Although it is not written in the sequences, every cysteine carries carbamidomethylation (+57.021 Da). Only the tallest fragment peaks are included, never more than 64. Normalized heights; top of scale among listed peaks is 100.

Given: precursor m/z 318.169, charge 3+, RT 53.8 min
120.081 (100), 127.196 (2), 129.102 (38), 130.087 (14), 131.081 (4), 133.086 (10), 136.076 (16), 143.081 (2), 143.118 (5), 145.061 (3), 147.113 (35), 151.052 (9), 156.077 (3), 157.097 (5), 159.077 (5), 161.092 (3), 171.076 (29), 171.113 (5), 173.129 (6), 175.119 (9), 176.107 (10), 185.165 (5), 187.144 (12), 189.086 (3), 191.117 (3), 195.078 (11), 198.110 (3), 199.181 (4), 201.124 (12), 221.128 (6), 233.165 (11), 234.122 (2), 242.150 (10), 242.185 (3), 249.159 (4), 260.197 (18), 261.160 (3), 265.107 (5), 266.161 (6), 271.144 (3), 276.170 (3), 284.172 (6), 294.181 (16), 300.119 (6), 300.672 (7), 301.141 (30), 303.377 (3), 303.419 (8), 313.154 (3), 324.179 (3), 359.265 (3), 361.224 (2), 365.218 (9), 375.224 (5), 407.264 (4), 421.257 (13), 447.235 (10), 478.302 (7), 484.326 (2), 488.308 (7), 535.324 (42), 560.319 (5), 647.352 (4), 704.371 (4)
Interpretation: FTGSIYHK (prob. 0.99)
Calculated mass: 951.4814 Da
Matched intensity: 39%
Bond coverage: 6 of 7
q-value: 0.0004
Source protein: Voltage-dependent anion-selective channel protein 2 (VDAC2, A0A2B4RHR9)
Protein's organism: Stylophora pistillata
Neutral mass: 951.485 Da
Annotated peaks: [(120.081, "F immonium"), (129.102, "y1-H2O"), (130.087, "y1-NH3"), (136.076, "Y immonium"), (147.113, "y1"), (221.128, "a2"), (266.161, "y2-H2O"), (284.172, "y2"), (324.179, "y5++"), (447.235, "y3"), (560.319, "y4"), (647.352, "y5"), (704.371, "y6")]

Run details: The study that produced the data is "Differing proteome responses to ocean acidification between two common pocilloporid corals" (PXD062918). Species of origin: Stylophora pistillata. Tissue lysed in 5% SDS buffer with grinding and sonication, reduced (DTT), alkylated (IAA), ethanol-precipitated, digested with trypsin, C18 SPE desalted; label-free LC-MS/MS on Q Exactive HF (P. damicornis) and Orbitrap Fusion Lumos. Peptides were produced with trypsin as the protease. The fragmentation method was HCD.